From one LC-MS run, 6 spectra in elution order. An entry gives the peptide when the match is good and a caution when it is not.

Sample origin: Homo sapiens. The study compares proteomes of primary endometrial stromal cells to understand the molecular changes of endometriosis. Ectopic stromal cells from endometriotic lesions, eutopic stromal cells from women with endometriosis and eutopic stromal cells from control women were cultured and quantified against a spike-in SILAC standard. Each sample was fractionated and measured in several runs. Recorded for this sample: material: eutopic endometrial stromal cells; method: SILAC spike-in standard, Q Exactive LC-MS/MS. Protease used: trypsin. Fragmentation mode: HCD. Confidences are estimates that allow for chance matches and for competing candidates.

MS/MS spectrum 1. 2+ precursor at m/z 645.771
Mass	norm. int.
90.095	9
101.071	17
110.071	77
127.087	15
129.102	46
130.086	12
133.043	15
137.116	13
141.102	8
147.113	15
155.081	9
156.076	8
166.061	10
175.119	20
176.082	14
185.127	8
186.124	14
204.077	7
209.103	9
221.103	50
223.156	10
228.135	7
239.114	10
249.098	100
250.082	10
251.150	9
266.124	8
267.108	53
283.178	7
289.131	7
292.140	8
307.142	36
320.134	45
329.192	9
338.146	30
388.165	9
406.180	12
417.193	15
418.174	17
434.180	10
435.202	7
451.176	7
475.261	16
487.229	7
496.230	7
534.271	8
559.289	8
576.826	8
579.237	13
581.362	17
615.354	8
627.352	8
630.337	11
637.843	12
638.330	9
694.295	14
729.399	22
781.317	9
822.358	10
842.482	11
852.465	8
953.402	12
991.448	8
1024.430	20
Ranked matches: {"Q(+0.98)HAMQC(+57.02)VQC(+57.02)K": "99%"}
Chemical formula: C50H83N17O17S3; Bond coverage: 8 of 9
Peak labels: 147.113 is y1 | 307.142 is y2 | 435.202 is y3 | 534.271 is y4 | 694.295 is y5 | 822.358 is y6 | 953.402 is y7 | 1024.430 is y8 | 267.108 is b2 | 338.146 is b3 | 129.102 is y1-H2O | 130.086 is y1-NH3 | 289.131 is y2-H2O | 417.193 is y3-H2O | 418.174 is y3-NH3 | 249.098 is b2-H2O | 250.082 is b2-NH3 | 320.134 is b3-H2O | 451.176 is b4-H2O | 579.237 is b5-H2O | 239.114 is a2 | 209.103 is internal HA | 228.135 is internal VQ | 388.165 is internal QC(+57.02)V | 101.071 is imm Q | 110.071 is imm H | 133.043 is imm C(cam)

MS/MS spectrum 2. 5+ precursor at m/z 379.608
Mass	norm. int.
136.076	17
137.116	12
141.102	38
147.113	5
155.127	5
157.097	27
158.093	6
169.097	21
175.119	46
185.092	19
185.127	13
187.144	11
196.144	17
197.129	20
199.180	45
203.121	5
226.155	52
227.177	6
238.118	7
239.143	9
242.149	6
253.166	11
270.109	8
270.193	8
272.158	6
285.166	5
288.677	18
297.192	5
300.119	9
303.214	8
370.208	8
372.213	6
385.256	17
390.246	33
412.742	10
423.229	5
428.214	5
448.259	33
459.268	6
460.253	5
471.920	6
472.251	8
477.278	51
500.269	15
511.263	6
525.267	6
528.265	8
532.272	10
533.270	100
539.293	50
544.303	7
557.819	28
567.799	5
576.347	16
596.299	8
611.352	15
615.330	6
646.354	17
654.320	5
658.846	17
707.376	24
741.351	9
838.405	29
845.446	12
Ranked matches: {"SPAPKPSDLRPGDVSSKR": "99%"}
Chemical formula: C80H136N26O27; Bond coverage: 11 of 17
Peak labels: 175.119 is y1 | 303.214 is y2 | 390.246 is y3 | 477.278 is y4 | 239.143 is y4++ | 576.347 is y5 | 288.677 is y5++ | 845.446 is y8 | 423.229 is y8++ | 557.819 is y10++ | 372.213 is y10+++ | 615.330 is y11++ | 658.846 is y12++ | 707.376 is y13++ | 471.920 is y13+++ | 185.092 is b2 | 158.093 is y1-NH3 | 459.268 is y4-H2O | 460.253 is y4-NH3 | 238.118 is b3-H2O | 157.097 is a2 | 270.109 is internal PGD | 297.192 is internal APK | 300.119 is internal PSD | 428.214 is internal KPSD | 472.251 is internal SDLR | 525.267 is internal PKPSD

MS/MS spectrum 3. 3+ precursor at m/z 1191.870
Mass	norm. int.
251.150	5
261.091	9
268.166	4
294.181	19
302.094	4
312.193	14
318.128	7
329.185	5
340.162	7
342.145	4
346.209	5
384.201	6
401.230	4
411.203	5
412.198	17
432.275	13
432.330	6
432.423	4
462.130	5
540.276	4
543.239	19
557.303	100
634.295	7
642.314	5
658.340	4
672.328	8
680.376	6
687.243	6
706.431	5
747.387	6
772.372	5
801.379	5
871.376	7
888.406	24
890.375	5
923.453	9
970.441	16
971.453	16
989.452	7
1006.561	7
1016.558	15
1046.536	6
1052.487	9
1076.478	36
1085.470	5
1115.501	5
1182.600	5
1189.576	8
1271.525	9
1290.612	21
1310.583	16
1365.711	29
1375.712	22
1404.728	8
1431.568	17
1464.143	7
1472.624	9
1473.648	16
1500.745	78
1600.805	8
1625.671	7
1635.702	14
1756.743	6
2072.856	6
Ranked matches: {"KFC(+57.02)AGGSYVGEDC(+57.02)PQWMVPITISTSEDPNQAK selected as M+1": "85%", "KFC(+57.02)AGGSYVGEDC(+57.02)PQ(+0.98)WMVPITISTSEDPNQAK": "5%"}
The 1 Da shift has two readings: isotope or deamidation.
Chemical formula: C154H234N40O52S3; Bond coverage: 15 of 31
Peak labels under the best match: 346.209 is y3 | 557.303 is y5 | 672.328 is y6 | 801.379 is y7 | 888.406 is y8 | 989.452 is y9 | 1076.478 is y10 | 1189.576 is y11 | 1290.612 is y12 | 1500.745 is y14 | 871.376 is b8 | 970.441 is b9 | 1271.525 is b12 | 1431.568 is b13 | 2072.856 is b18 | 1085.470 is b19++ | 329.185 is y3-NH3 | 540.276 is y5-NH3 | 971.453 is y9-H2O | 294.181 is internal PIT-H2O | 312.193 is internal PIT | 318.128 is internal WM | 340.162 is internal PNQ | 412.198 is internal PQW | 462.130 is internal GEDC(+57.02) | 543.239 is internal PQWM

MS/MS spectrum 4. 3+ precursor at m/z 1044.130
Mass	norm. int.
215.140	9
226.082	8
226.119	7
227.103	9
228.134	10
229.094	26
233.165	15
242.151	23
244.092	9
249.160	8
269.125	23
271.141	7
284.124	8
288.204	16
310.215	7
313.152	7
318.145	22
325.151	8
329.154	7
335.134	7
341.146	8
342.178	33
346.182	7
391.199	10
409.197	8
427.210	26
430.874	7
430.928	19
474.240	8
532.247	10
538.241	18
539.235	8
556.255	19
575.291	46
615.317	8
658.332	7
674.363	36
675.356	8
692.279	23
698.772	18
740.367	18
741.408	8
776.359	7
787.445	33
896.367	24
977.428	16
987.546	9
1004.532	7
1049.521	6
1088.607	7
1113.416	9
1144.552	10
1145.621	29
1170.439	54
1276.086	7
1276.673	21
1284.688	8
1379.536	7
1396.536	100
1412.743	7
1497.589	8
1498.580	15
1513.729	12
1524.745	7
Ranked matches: {"LQLNYLGNYVPN(+0.98)GWTPEGGC(+57.02)GFC(+57.02)NQDR": "60%", "LQLNYLGN(+0.98)YVPNGWTPEGGC(+57.02)GFC(+57.02)NQDR": "15%", "LQLN(+0.98)YLGNYVPNGWTPEGGC(+57.02)GFC(+57.02)NQDR": "10%", "something unlisted": "15%"}
The fragments leave the site open.
Peak labels under the best match: 532.247 is y4 | 692.279 is y5 | 896.367 is y7 | 1113.416 is y9 | 1170.439 is y10 | 1396.536 is y12 | 698.772 is y12++ | 1497.589 is y13 | 242.151 is b2 | 615.317 is b5-NH3 | 226.082 is internal EGG-H2O | 244.092 is internal EGG | 284.124 is internal PEG | 335.134 is internal GNY | 341.146 is internal PEGG | 391.199 is internal LNY | 1498.580 is y13 isotope

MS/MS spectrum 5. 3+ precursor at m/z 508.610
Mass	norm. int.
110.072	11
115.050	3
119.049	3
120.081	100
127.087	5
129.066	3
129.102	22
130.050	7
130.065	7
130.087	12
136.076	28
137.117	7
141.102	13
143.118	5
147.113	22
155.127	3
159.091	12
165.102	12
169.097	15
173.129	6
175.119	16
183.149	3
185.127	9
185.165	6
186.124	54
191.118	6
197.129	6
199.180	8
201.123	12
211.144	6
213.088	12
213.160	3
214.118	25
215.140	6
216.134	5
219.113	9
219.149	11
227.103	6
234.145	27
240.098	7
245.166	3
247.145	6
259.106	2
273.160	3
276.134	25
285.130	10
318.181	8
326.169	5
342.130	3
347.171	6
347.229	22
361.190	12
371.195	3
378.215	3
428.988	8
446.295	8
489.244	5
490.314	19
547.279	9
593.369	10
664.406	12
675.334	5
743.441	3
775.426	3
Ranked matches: {"NVFQLEQ(+0.98)AFVLSK": "55%", "NVFQLEQAFVLSK selected as M+1": "35%", "NVFQ(+0.98)LEQAFVLSK": "10%"}
Peak labels under the best match: 147.113 is y1 | 234.145 is y2 | 347.229 is y3 | 446.295 is y4 | 593.369 is y5 | 664.406 is y6 | 214.118 is b2 | 361.190 is b3 | 489.244 is b4 | 129.102 is y1-H2O | 130.087 is y1-NH3 | 216.134 is y2-H2O | 215.140 is y4-NH3++ | 775.426 is y7-H2O | 186.124 is a2 | 173.129 is internal LS-CO | 185.165 is internal VL-CO | 191.118 is internal AF-CO | 201.123 is internal LS | 213.160 is internal VL | 219.113 is internal AF | 219.149 is internal VF-CO | 247.145 is internal VF | 276.134 is internal FQ | 318.181 is internal AFV | 371.195 is internal QLE | 120.081 is imm F

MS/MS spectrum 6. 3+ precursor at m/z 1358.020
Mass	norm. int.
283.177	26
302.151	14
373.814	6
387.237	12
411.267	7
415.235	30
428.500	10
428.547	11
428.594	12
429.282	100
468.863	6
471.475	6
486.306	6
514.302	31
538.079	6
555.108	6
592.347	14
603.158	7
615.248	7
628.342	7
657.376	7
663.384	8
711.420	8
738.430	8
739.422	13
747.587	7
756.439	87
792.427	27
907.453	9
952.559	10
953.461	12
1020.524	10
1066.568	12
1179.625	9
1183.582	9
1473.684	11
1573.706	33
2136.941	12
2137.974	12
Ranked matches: {"KNPFGLVPVLENSQGQLIYESAITC(+57.02)EYLDEAYPGKK selected as M+1": "75%", "KNPFGLVPVLEN(+0.98)SQGQLIYESAITC(+57.02)EYLDEAYPGKK": "5%", "something unlisted": "20%"}
Peak labels under the best match: 429.282 is y4 | 592.347 is y5 | 663.384 is y6 | 792.427 is y7 | 907.453 is y8 | 1020.524 is y9 | 1183.582 is y10 | 1573.706 is y13 | 2136.941 is y18 | 657.376 is b6 | 756.439 is b7 | 952.559 is b9 | 738.430 is b7-H2O | 739.422 is b7-NH3 | 283.177 is internal PGK | 302.151 is internal PFG | 415.235 is internal PFGL | 514.302 is internal PFGLV